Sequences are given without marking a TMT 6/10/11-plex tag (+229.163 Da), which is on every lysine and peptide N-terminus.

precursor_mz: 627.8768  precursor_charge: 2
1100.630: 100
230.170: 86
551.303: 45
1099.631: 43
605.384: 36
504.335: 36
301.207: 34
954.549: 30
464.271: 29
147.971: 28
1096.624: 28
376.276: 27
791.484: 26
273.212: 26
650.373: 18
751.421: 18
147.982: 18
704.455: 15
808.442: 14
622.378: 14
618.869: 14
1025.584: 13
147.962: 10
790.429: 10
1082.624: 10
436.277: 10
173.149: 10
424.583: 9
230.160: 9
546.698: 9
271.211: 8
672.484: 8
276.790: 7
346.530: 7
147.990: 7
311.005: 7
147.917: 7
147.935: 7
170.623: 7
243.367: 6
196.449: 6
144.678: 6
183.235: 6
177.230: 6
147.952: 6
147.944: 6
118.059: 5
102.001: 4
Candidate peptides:
  AYSVTGAK - 99%
Mods: only the fixed ones | Elemental formula: C51[13C]8H97N11[15N]2O16 | Calculated mass: 1253.7385 Da | Precursor mass error: +0.4 ppm | Matched intensity: 55% | Bonds covered: 7 of 7 | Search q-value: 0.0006 | Taxon: Canis lupus | Measured neutral mass: 1253.739 Da | Order taken from the database: none
Peak labels: 376.276 (y1); 504.335 (y3); 605.384 (y4); 704.455 (y5); 791.484 (y6); 954.549 (y7); 301.207 (b1); 464.271 (b2); 551.303 (b3); 650.373 (b4); 751.421 (b5); 808.442 (b6); 790.429 (b6-H2O); 273.212 (a1); 436.277 (a2); 622.378 (a4); 618.869 (precursor-H2O++); 230.170 (whole tag)

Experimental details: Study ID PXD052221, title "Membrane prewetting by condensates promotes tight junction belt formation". Sampled organism(s): Canis lupus familiaris. The sample: strain: MDCK-II. Enzymatic digestion was performed using trypsin. Measurements were performed with Orbitrap Fusion Lumos as the instrument.